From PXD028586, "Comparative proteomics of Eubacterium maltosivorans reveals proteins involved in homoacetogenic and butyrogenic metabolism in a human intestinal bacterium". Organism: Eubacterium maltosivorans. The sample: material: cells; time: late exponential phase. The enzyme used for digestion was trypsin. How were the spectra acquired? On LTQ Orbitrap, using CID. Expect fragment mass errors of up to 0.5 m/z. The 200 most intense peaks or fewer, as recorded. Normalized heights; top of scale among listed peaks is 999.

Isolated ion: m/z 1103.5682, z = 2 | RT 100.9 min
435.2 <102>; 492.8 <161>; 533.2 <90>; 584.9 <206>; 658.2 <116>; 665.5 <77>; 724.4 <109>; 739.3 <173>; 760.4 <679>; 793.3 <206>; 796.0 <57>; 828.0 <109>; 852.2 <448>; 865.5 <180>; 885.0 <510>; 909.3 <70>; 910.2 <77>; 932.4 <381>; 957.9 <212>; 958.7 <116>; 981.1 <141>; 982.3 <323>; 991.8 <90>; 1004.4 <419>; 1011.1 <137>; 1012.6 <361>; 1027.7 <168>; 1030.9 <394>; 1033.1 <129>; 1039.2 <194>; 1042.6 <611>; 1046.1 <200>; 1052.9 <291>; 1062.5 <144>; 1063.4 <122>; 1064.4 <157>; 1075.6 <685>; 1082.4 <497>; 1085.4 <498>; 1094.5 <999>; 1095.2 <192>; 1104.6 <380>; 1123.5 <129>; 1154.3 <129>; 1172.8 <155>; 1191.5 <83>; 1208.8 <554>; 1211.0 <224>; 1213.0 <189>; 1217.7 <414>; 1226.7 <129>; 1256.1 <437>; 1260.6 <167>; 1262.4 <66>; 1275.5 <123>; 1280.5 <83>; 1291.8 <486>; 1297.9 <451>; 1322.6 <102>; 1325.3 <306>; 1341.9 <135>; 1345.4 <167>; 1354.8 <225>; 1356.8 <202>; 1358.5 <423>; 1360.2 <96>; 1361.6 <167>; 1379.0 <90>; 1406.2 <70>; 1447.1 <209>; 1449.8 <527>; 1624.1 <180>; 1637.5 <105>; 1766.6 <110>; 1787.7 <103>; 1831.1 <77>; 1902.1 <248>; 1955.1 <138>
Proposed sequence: IINMASVVGIGGNAGQANYAASK - 99%
Formula: C94H156N28O31S; Theoretical neutral mass: 2205.1212 Da; Precursor mass error: +0.3 ppm; Backbone bonds with an ion: 8 of 22; Protein match: 3-oxoacyl-[acyl-carrier-protein] reductase (fabG, A0A4P9C3S2); Measured neutral mass: 2205.122 Da; Residues the ladder does not order: I1-V8, G9-I10, G11-N13, A17-Y19, A21-K23
Fragment ions:
y7: 724.4
y9: 909.3
y13: 1208.8
y15: 1379.0
b13: 1226.7
b14: 1297.9
b15: 1354.8
b19: 1831.1
b20: 1902.1
y13-NH3: 1191.5
b21-H2O: 1955.1